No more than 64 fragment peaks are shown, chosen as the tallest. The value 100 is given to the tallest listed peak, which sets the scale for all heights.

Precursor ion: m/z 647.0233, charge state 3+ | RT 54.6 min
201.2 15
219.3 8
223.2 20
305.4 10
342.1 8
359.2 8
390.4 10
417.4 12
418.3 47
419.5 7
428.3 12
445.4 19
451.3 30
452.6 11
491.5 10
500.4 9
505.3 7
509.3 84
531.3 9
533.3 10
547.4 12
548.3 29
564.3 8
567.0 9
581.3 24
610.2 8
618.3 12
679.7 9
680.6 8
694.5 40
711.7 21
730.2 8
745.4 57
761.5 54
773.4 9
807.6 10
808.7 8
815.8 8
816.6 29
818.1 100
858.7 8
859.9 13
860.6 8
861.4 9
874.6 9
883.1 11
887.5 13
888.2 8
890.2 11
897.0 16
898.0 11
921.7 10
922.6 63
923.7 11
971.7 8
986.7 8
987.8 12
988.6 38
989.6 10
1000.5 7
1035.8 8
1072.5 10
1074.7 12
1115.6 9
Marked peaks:
y(3): 445.4
y(3)(2+): 223.2
y(7)(2+): 417.4
y(9)(2+): 509.3
y(10)(2+): 567.0
y(13)(2+): 761.5
b(1): 418.3
b(2): 581.3
b(3): 694.5
b(4): 807.6
b(5): 922.6
b(6): 1035.8
b(13)(2+): 883.1
y(3)-17: 428.3
y(8)-17: 887.5
y(9)-17: 1000.5
y(9)-18(2+): 500.4
a(1): 390.4
b(1) iso1: 419.5
b(5) iso1: 923.7
Candidate: (+304.21)-LYLIDLAGSEDNRR
Conf.: 99%
Lower-ranked matches: none close
PTMs: an iTRAQ 8-plex tag on the N-terminus
Molecular formula: C77[13C]7H139N24[15N]O27
Monoisotopic mass: 1938.0477 Da
Matched intensity: 42%
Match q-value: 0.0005
Protein match: Kinesin-like protein KIF22 (Kif22, Q5I0E8)
Protein positions: 262-275
Observed mass: 1938.048 Da
Stretches of unproven order: G8-D11, N12-R13

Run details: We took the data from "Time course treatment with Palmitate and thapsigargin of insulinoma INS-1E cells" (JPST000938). Origin (species): Rattus rattus. Recorded for this sample: material: INS-1E insulinoma cells; strain: INS-1E. The protease here was trypsin. Instrument: LTQ Orbitrap Velos, CID. Fragment tolerance: 0.5 m/z.